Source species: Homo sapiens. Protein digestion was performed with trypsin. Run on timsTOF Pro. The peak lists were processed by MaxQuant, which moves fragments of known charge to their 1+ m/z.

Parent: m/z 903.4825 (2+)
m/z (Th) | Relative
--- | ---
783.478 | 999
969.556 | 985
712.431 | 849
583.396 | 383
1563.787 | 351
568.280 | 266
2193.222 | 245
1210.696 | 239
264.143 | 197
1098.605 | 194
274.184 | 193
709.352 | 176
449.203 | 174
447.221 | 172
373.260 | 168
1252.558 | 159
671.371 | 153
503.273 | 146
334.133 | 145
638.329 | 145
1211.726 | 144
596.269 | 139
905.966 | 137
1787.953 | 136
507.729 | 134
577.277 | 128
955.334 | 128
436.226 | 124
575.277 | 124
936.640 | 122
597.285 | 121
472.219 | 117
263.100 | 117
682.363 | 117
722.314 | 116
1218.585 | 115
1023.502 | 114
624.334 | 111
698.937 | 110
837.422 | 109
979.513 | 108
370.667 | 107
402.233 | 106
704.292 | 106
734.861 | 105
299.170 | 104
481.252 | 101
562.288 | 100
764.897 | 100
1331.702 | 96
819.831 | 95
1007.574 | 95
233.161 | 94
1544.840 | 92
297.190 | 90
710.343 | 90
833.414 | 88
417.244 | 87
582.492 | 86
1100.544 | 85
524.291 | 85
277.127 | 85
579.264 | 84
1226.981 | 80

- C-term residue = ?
  Arginine, i.e. R.

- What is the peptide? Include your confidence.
  YVADFLQWAEPIVVR
Confidence: high

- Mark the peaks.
  y2 274.184, y3 373.260, y5 583.396, y6 712.431, y7 783.478, y8 969.556, y10 1210.696, b4 449.203, b5 596.269, b6 709.352, b7 837.422, b8 1023.502, a5 568.280

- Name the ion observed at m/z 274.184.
  At m/z 274.184 the ion is y2, which denotes the last 2 residues (VR), charge 1+.

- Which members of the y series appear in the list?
  y2, y3, y5, y6, y7, y8 and y10.